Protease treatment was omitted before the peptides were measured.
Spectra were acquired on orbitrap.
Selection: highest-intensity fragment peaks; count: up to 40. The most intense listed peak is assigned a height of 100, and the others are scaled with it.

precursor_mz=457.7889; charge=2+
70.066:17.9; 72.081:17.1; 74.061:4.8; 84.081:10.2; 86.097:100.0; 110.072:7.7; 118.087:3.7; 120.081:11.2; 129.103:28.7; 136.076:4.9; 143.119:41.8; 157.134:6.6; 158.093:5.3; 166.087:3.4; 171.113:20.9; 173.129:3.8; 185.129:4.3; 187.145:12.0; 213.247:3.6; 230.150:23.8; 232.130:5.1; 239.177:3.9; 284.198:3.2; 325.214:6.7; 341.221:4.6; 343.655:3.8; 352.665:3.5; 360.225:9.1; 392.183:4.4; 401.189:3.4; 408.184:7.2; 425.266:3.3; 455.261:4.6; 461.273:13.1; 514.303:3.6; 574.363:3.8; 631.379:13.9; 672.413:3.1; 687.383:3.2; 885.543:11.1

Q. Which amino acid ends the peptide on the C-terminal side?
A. Valine, i.e. V.

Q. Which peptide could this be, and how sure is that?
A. GLLGITKNV
Confidence in the match: 0.99

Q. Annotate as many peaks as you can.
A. {"y1 +V": 118.087, "y2 +N": 232.130, "y3 +K": 360.225, "y4 +T": 461.273, "y5 +I": 574.363, "y6 +G": 631.379, "b2 +GL": 171.113, "b3 +L": 284.198, "b4 +G": 341.221, "a2": 143.119, "int. TK": 230.150, "immonium V": 72.081, "immonium T": 74.061, "immonium K-NH3": 84.081, "immonium L/I": 86.097}

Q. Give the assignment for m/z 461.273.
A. The signal at m/z 461.273 corresponds to y4, namely the last 4 residues (TKNV), charge 1+.